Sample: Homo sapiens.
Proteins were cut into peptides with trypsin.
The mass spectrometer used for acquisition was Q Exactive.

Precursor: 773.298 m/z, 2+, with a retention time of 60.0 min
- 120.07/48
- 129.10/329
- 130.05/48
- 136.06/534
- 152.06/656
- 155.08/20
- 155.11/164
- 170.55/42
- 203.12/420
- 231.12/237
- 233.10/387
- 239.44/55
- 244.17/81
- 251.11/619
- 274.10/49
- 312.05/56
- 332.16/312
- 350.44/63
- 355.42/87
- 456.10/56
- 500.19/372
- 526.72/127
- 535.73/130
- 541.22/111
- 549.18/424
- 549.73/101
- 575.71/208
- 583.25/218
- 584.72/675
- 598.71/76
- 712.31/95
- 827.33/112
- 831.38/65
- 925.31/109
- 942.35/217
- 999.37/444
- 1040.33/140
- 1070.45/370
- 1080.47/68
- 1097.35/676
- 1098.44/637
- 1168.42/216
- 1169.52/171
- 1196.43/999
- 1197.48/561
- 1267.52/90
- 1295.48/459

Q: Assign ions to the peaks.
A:
- 120.07: y1 +T
- 251.11: y2 +M
- 925.31: b8
- 1040.33: b9 +D
- 1097.35: b10 +G
- 549.18: b10++
- 1196.43: b11 +V
- 598.71: b11++
- 1295.48: b12 +V
- 233.10: y2-H2O
- 332.16: y3-H2O
- 583.25: b6-H3PO4
- 712.31: b7-H3PO4
- 827.33: b8-H3PO4
- 942.35: b9-H3PO4
- 999.37: b10-H3PO4
- 500.19: b10-H3PO4++
- 1098.44: b11-H3PO4
- 549.73: b11-H3PO4++
- 1168.42: a11
- 203.12: int. VM-CO
- 231.12: int. VM

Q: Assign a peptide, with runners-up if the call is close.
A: AGDRNS(ph)EDDGVVMT (confidence 99%)

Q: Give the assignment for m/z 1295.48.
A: m/z 1295.48 is identified as b12, representing the first 12 residues (AGDRNSEDDGVV), charge 1+.

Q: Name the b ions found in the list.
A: b8, b9, b10, b11 and b12.

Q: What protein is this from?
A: Protein AATF (AATF, Q9NY61), residues 198 to 211.

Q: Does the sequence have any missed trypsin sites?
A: 1; cleavage was missed after R4.